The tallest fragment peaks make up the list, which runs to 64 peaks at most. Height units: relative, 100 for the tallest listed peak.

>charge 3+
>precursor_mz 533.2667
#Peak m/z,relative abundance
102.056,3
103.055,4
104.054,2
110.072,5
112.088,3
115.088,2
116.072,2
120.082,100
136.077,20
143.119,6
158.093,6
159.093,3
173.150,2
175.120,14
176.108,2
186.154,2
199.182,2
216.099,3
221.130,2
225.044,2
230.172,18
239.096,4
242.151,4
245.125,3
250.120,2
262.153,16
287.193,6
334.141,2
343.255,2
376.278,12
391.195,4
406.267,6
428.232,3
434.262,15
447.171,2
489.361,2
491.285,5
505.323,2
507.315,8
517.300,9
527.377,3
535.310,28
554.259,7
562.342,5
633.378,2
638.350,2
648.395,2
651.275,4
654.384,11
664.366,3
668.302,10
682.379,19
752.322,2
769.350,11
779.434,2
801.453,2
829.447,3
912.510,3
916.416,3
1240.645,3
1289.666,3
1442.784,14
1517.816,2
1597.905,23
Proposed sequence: [TMT6plex]-GFTFFTNYESR, 99%
Elemental formula: C72[13C]4H105N16[15N]O21
Precursor error: +0.5 ppm
Protein: Pyridoxine/pyridoxamine 5'-phosphate oxidase (pdxH, Q0K7Z0)
Position in protein: 72-82
Neutral mass: 1596.778 Da
Interpreted peaks: 175.120 [y1]; 262.153 [y2]; 391.195 [y3]; 554.259 [y4]; 668.302 [y5]; 769.350 [y6]; 916.416 [y7]; 287.193 [b1]; 434.262 [b2]; 535.310 [b3]; 682.379 [b4]; 829.447 [b5]; 158.093 [y1-NH3]; 245.125 [y2-NH3]; 651.275 [y5-NH3]; 752.322 [y6-NH3]; 517.300 [b3-H2O]; 664.366 [b4-H2O]; 406.267 [a2]; 507.315 [a3]; 654.384 [a4]; 801.453 [a5]; 216.099 [internal TN]; 102.056 [Imm-E]; 112.088 [Imm-R-NH3]; 120.082 [Imm-F]; 136.077 [Imm-Y]; 230.172 [tag ion]

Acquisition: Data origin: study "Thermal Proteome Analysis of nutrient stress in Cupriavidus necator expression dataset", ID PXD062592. The sample under study is from Cupriavidus necator H16. Experimental condition: strain: H16; material: cells. Proteins were cut into peptides with trypsin. Instrument of acquisition: Q Exactive. Fragment peaks have been charge-reduced to 1+ wherever their charge could be determined.